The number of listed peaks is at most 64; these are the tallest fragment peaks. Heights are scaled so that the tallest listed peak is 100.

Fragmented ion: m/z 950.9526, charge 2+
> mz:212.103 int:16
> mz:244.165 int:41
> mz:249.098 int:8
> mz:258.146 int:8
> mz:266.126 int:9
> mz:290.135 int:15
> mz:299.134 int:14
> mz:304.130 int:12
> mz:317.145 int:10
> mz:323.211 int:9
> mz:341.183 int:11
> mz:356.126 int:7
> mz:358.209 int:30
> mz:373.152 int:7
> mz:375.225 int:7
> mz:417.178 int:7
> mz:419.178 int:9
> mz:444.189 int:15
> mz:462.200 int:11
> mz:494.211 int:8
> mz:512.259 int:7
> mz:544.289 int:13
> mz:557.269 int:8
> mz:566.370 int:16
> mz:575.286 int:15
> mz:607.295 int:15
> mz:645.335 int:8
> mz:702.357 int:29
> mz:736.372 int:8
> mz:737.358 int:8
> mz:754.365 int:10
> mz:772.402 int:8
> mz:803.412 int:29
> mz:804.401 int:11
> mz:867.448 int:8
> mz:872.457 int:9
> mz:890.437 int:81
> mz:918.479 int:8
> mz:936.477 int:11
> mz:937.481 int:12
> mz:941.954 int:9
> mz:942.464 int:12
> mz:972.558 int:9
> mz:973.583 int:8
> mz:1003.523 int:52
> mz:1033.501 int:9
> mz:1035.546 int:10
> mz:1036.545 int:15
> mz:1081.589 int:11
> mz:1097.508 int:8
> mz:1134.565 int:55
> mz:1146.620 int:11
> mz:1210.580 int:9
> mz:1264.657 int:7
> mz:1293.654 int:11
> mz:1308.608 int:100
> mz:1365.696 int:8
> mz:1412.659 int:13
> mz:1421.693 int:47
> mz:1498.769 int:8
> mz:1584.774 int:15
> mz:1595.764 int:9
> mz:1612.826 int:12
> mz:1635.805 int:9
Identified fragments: y2 +PK = 244.165; y3 +N = 358.209; y4 +W = 544.289; y5 +T = 645.335; y6 +G = 702.357; y7 +T = 803.412; y8 +S = 890.437; y9 +I = 1003.523; y10 +M = 1134.565; y11 +C[+71.0371] = 1308.608; y12 +L = 1421.693; b4 = 317.145; y3-NH3 = 341.183; b3-H2O = 212.103; b4-H2O = 299.134; b5-H2O = 462.200; b6-H2O = 575.286; precursor-H2O^2 = 941.954; int. LC[+71.0371]M = 419.178; precursor-H2O^2 iso1 = 942.464
Top candidate: GTASYLC[+71.0371]MISTGTWNPK [fairly confident]
PTMs: propionamide on C7
Elemental formula: C83H129N21O26S2
Theoretical neutral mass: 1899.8859 Da
Precursor mass error: +2.5 ppm
Explained intensity: 58%
Bond coverage: 12 of 16
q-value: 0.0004
Taxon: Homo sapiens

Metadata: Species: Homo sapiens. The sample: strain: HEK-293T; material: cells; genotype: Flag-CDK4 overexpression; treatment: anti-Flag immunoprecipitation; time: 48 h after transfection; extract: Flag M2-agarose pull-down, SDS-PAGE. Cleaved with trypsin. Spectra were recorded on Orbitrap Fusion Lumos using HCD fragmentation.